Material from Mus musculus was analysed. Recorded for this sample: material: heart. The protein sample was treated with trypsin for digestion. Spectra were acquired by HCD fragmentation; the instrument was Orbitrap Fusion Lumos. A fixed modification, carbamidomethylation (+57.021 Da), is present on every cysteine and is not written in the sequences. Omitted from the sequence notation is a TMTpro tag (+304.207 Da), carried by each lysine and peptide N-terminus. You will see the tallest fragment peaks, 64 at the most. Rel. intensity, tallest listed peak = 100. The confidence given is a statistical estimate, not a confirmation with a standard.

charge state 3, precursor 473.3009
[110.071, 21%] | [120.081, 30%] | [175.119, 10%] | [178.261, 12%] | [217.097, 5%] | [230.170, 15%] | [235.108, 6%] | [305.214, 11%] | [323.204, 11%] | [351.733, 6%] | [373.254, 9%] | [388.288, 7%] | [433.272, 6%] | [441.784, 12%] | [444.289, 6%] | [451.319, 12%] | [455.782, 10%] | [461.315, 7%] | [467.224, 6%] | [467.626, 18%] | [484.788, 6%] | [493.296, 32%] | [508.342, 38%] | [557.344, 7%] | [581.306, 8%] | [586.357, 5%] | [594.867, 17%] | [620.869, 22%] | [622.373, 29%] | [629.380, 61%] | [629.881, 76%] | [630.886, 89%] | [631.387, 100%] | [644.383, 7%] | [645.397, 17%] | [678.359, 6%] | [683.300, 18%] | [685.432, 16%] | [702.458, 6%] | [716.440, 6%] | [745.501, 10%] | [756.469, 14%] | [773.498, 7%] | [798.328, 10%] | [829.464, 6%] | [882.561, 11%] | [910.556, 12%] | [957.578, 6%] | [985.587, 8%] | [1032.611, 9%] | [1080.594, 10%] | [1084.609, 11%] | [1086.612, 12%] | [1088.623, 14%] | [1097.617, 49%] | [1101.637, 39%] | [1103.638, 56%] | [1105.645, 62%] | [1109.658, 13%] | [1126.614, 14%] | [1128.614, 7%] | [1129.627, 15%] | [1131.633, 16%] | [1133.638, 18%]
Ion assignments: 451.319 = y1 +K, 508.342 = y2 +G, 645.397 = y3 +H, 323.204 = y3++, 716.440 = y4 +A, 957.578 = y6 +LQ, 461.315 = b1 +R, 702.458 = b3 +LQ, 351.733 = b3++, 773.498 = b4 +A, 910.556 = b5 +H, 455.782 = b5++, 685.432 = b3-NH3, 756.469 = b4-NH3, 745.501 = a4, 882.561 = a5, 467.626 = parent-NH3+++, 110.071 = imm(H), 305.214 = tag ion
Sequence: RLQAHGK (firm, 99%)
Mods: only the fixed ones | Molecular formula: C50[13C]14H110N16[15N]4O15 | Theoretical neutral mass: 1416.8811 Da | Mass error: -0.1 ppm | Intensity explained: 20% | Cleavages seen: 5 of 6 | Precursor neutral mass: 1416.881 Da | Order not shown by the fragments: L2-Q3